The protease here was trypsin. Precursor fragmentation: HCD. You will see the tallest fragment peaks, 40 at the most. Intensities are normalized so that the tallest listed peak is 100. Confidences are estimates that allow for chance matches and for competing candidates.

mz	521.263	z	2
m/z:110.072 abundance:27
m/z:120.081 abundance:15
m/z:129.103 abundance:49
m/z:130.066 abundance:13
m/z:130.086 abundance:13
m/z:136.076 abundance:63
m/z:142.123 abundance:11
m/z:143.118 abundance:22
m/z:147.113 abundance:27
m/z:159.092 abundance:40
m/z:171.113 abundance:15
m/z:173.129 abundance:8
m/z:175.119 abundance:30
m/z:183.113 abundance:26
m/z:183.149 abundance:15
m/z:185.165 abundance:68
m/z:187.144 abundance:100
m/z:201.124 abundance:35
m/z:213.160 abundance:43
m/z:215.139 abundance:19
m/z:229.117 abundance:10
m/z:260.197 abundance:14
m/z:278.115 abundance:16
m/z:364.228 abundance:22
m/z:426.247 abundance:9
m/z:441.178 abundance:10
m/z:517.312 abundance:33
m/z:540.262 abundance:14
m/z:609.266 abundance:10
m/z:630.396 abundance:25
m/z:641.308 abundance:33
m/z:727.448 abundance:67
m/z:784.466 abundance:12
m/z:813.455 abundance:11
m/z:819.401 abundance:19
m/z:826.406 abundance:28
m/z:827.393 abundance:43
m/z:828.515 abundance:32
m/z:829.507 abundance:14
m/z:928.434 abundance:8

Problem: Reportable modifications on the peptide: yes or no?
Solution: None.

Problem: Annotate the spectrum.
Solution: 175.12 y(1) +R, 540.26 y(4) +AMY, 641.31 y(5) +T, 827.39 y(6) +W, 928.43 y(7) +T, 215.14 b(2) +LT, 187.14 a(2), 136.08 immonium Y, 159.09 immonium W

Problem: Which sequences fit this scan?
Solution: LTWTAMYR
Conf.: 99%

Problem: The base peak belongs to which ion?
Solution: Ion: a(2). m/z: 187.144. Corresponds to the first 2 residues (LT), charge 1+, minus CO.

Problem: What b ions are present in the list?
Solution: b2.

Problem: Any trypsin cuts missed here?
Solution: No.